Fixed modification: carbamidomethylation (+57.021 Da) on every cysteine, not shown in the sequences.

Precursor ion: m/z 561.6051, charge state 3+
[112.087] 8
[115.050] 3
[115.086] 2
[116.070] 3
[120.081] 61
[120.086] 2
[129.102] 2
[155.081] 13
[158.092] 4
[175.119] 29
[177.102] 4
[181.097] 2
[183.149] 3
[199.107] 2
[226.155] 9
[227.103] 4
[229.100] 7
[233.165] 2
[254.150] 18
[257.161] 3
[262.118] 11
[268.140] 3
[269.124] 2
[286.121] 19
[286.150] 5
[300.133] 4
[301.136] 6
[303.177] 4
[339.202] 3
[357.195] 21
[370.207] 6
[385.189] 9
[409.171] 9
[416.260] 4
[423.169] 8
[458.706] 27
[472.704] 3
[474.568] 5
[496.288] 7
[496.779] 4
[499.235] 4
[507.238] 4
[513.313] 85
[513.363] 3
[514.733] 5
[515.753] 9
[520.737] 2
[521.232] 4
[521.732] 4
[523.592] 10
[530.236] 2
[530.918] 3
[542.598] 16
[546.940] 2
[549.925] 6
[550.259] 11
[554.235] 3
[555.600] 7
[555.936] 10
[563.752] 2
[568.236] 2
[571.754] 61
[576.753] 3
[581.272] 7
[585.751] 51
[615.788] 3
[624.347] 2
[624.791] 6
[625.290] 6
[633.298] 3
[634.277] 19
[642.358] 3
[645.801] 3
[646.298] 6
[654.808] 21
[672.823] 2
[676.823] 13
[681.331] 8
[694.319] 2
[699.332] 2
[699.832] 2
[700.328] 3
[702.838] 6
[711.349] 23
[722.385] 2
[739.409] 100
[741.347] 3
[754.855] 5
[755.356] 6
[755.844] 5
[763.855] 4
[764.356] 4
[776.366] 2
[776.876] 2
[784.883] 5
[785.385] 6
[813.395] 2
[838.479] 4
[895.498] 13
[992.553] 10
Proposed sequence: no peptide assigned
Precursor neutral mass: 1681.793 Da

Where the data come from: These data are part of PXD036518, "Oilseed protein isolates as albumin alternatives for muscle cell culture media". Recorded for this sample: organism: Brassica napus; material: rapeseed protein isolate; extract: alkaline extraction, acid precipitation, soluble at pH 7.2, ultrafiltration 3 kDa. Proteolysis was carried out with trypsin. How were the spectra acquired? On Orbitrap Exploris 480, using HCD.